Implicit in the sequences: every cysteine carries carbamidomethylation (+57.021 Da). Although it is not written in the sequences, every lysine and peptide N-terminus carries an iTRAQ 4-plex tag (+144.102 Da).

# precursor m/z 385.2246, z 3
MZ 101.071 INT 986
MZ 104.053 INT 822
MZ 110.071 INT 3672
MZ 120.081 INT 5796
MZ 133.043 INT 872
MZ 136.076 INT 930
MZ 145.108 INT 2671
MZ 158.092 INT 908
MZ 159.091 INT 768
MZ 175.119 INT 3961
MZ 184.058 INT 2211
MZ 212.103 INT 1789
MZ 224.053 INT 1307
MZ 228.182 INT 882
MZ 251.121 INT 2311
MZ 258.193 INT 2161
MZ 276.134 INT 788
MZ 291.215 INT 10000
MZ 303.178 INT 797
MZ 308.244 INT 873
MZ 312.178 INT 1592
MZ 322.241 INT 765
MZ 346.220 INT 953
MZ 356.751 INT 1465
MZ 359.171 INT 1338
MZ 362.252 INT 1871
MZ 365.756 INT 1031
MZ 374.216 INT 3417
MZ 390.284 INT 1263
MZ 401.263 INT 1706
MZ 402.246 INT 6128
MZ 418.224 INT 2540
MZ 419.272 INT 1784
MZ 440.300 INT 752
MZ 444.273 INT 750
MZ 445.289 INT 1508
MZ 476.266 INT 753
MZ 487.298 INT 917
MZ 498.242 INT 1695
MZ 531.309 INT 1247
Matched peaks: imm H (110.071); tag ion (145.108); y1-NH3 (158.092); imm W (159.091); y1 (175.119); b1 (258.193); y2 (312.178); b2 (444.273); y4 (498.242)
Rank 1: LWLVGEHR [very high]
Formula: C51[13C]3H84N15[15N]O12; Calculated mass: 1152.6526 Da; Matched intensity: 23%; Bonds covered: 5 of 7; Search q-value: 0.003; Source protein: Polyunsaturated fatty acid lipoxygenase ALOX12 (Alox12, P39655); Species: Mus musculus; Neutral mass: 1152.652 Da; Stretches of unproven order: L3-V4, G5-E6

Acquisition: Species sampled: Mus musculus. Proteolytic enzyme: trypsin. Spectra were acquired on Q Exactive.